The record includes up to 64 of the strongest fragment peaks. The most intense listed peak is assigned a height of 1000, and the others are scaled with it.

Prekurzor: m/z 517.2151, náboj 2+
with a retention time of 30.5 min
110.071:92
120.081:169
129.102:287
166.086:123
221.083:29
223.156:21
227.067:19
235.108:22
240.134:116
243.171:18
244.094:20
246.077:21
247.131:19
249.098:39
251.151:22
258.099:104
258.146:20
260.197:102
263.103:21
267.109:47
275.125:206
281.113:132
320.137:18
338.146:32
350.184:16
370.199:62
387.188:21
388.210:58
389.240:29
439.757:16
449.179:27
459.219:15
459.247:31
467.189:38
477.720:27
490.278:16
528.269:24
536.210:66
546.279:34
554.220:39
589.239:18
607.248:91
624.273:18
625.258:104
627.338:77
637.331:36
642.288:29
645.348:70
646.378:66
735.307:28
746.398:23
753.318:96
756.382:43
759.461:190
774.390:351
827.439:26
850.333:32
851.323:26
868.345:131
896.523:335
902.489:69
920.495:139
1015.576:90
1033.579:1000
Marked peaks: y1 (166.09), y2 (281.11), b2 (267.11), b3 (338.15), b4 (467.19), b5 (554.22), b6 (625.26), b7 (753.32), b8 (868.35), y2-H2O (263.10), b2-H2O (249.10), b3-H2O (320.14), b4-H2O (449.18), b5-H2O (536.21), b6-H2O (607.25), b7-H2O (735.31), b8-H2O (850.33), b8-NH3 (851.32), immonium H (110.07), immonium F (120.08)
Putative peptide: EHAESAQDF
Probability: 0.99
Also possible: none
PTMs: none
Elemental formula: C43H60N12O18
Precursor error: +0.8 ppm
Explained intensity: 25%
Bond coverage: 7 of 8
Protein match: Vacuole membrane protein 1 (VMP1, Q96GC9)
Protein positions: 232-240
Neutral mass: 1032.416 Da
Residues whose order the peaks leave open: E1-H2
Probable second peptide in the scan: HHIASVEKL [z=2] - y2 (260.20), b2 (275.13), b3 (388.21), y3 (389.24), b4 (459.25), b5 (546.28), b6 (645.35), y6 (646.38), y7 (759.46), b7 (774.39), y8 (896.52), b8 (902.49)

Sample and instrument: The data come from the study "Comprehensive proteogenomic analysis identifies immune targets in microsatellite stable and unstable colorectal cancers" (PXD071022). Sample organism: Homo sapiens. Recorded for this sample: material: primary tumor tissue (colon); clinical group: colorectal adenocarcinoma; extract: HLA class I peptides (W6/32 immunoprecipitation). Digestion protocol: none (no protease). These spectra were measured on Orbitrap Ascend.